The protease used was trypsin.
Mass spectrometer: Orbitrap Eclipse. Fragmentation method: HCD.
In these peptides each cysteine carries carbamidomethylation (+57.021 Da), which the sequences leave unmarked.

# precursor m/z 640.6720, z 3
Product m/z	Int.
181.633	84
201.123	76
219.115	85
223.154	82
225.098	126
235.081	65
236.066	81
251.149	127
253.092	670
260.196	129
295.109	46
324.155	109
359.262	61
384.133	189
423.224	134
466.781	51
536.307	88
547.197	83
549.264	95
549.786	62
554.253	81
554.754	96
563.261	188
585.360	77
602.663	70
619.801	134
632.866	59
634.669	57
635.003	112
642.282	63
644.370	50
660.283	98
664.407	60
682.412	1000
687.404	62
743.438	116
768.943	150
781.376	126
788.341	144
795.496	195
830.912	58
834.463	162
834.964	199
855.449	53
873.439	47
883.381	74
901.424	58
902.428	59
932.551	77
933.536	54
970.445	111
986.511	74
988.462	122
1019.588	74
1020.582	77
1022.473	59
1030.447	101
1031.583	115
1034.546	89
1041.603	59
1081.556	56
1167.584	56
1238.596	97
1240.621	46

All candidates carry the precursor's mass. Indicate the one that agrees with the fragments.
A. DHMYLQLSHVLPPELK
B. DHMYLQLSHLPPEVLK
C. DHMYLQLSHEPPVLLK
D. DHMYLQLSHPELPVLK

Option: B; peptide: DHMYLQLSHLPPEVLK. Matching b and y ions: 17 for A, 23 for B, 17 for C and 19 for D.

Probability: 99%
Assignments: {"y6": 682.412, "b2": 253.092, "y14^2 isotope": 834.964, "y7": 795.496, "b3": 384.133, "b9^2": 563.261, "y14^2": 834.463, "y13^2": 768.943, "b6": 788.341, "int. PPEV": 423.224, "b10^2": 619.801, "y2": 260.196, "int. HL": 251.149, "a2": 225.098, "b13^2": 781.376, "b8": 988.462, "precursor-NH3^3": 635.003, "b8-H2O": 970.445, "int. PPE": 324.155, "b5": 660.283, "b10": 1238.596, "b9-H2O^2 isotope": 554.754, "int. PPEVL": 536.307, "b4": 547.197, "int. HL-CO": 223.154, "b9-H2O^2": 554.253, "y9 isotope": 1020.582, "y8": 932.551, "y5": 585.360, "int. LS": 201.123, "y9": 1019.588, "b2-H2O": 235.081, "y12^2": 687.404, "y3": 359.262, "y6-H2O": 664.407, "b7 isotope": 902.428, "b14^2": 830.912, "b7": 901.424, "precursor-H2O^3": 634.669, "y8^2": 466.781, "int. MY": 295.109}